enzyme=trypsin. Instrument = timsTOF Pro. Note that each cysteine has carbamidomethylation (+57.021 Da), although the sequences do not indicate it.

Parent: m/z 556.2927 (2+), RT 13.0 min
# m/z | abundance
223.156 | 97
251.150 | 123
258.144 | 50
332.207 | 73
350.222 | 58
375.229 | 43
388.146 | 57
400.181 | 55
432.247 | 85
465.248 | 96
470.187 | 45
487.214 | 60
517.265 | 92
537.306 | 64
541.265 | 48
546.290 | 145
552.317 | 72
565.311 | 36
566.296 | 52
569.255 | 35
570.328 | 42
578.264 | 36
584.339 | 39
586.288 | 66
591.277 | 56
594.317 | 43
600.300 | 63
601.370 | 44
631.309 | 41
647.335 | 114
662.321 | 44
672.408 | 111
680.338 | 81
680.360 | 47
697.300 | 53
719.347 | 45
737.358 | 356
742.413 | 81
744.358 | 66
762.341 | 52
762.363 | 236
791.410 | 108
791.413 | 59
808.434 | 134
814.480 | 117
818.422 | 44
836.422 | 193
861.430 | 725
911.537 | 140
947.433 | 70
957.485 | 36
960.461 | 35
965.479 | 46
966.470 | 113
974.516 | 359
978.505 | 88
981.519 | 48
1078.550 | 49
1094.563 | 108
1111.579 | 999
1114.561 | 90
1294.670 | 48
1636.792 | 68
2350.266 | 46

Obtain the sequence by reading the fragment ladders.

The uncharged mass of the precursor at m/z 556.2927 (2+) is 1110.571 Da.

The y ladder begins at 19.018 (water plus a proton) and is read from the C-terminus:
y 375.229: +356.211 = a gap of unknown composition
y 432.247: +57.018 = G
y 546.290: +114.043 = N
y 647.335: +101.045 = T
y 762.363: +115.028 = D
y 861.430: +99.067 = V
y 974.516: +113.086 = L/I
MH+ - last y ion: 137.06 = H

Series: b; read from: N-terminus; start: a proton (1.007):
b2 251.150: +250.143 = a gap (could be H + L/I, in either order)
b3 350.222: +99.072 = V
b4 465.248: +115.026 = D
b5 566.296: +101.048 = T
b6 680.338: +114.042 = N
b7 737.358: +57.020 = G
b8 836.422: +99.064 = V
b9 965.479: +129.057 = E
Interval from the last b ion to the full peptide (MH+ less H2O): 128.09 = K

The matched peptide is HLVDTNGVEK, calculated mass 1110.567 Da. Caveat: nothing in these steps tells L from I.

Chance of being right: 99%
Labelled peaks:
1111.58	precursor
861.43	y8
974.52	y9
737.36	b7
762.36	y7
836.42	b8
546.29	y5
808.43	a8
251.15	b2
647.34	y6
223.16	a2
465.25	b4
432.25	y4
680.34	b6
332.21	b3-H2O
744.36	y7-H2O
350.22	b3
388.15	internal DTNG
400.18	internal NGVE
566.30	b5
258.14	y2-H2O
965.48	b9
719.35	b7-H2O
818.42	b8-H2O
662.32	b6-H2O
375.23	y3
957.49	y9-NH3